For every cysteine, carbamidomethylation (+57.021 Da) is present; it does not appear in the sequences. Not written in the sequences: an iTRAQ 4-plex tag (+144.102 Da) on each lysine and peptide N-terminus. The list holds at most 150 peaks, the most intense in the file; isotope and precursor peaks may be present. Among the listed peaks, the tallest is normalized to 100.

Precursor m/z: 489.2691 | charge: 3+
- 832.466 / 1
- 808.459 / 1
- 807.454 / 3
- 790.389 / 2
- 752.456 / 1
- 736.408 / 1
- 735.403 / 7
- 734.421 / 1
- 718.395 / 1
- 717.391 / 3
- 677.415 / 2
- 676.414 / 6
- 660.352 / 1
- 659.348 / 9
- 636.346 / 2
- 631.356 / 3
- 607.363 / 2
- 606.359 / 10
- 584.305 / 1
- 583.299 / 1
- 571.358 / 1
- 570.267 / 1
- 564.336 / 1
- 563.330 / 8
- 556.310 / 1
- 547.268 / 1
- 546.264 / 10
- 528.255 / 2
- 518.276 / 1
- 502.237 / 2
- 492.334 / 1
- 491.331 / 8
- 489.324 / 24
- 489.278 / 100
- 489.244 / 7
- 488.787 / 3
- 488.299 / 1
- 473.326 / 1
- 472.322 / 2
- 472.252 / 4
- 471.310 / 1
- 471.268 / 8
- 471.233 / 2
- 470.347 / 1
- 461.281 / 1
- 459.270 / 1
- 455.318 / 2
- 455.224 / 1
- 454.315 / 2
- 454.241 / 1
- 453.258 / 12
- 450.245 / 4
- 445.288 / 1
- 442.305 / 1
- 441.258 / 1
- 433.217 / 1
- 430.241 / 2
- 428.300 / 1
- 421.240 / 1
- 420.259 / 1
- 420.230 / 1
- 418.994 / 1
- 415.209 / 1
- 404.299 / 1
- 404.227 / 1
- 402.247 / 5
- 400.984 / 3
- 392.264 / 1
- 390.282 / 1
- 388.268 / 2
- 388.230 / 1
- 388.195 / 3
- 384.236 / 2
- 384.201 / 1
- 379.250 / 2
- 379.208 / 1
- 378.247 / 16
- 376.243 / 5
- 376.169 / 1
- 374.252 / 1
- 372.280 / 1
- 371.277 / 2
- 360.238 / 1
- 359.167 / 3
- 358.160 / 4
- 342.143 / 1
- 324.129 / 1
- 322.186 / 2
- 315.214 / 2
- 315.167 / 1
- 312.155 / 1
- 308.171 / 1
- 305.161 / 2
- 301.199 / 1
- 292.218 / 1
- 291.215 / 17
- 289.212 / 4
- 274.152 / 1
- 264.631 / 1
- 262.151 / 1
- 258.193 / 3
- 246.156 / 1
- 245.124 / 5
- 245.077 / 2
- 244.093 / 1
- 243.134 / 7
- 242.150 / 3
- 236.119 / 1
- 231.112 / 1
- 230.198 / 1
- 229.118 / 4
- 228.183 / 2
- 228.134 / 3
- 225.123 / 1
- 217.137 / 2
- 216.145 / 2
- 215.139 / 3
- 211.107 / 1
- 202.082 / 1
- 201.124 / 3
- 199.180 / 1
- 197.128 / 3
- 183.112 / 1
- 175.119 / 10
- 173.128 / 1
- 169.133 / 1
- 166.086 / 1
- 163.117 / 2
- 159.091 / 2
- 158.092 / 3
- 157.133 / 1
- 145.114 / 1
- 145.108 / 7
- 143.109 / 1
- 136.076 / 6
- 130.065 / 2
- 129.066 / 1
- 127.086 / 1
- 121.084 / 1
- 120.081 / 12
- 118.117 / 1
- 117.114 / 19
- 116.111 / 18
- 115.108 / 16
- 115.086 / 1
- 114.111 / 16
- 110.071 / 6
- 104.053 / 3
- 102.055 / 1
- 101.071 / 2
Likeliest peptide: ENTGLMLLQFR (99%)
Mods: only the fixed ones | Chemical formula: C62[13C]3H108N17[15N]O18S | Calculated mass: 1464.7881 Da | Share of listed intensity explained: 31% | Bonds covered: 9 of 10 | Observed mass: 1464.785 Da | Stretches of unproven order: T3-G4
Peak labels: 175.119 is y1, 322.186 is y2, 450.245 is y3, 563.330 is y4, 676.414 is y5, 807.454 is y6, 404.227 is y6(2+), 274.152 is b1, 388.195 is b2, 546.264 is b4, 659.348 is b5, 790.389 is b6, 158.092 is y1-17, 305.161 is y2-17, 433.217 is y3-17, 471.233 is b3-18, 528.255 is b4-18, 246.156 is a1, 631.356 is a5, 101.071 is imm. Q, 102.055 is imm. E, 104.053 is imm. M, 120.081 is imm. F, 145.108 is whole tag, 114.111 is reporter, 115.108 is reporter, 116.111 is reporter, 117.114 is reporter, 118.117 is reporter M+1, 121.084 is imm. F M+1, 547.268 is b4 M+1, 564.336 is y4 M+1, 660.352 is b5 M+1, 677.415 is y5 M+1, 808.459 is y6 M+1

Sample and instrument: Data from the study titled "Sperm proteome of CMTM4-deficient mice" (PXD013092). This one is from Mus musculus. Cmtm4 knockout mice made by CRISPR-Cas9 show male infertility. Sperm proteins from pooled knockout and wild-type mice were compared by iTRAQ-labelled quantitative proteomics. Sample details: material: sperm; itraq mix: Cmtm4 knockout and wild type. Digestion protease: trypsin. Analysis was carried out on Q Exactive.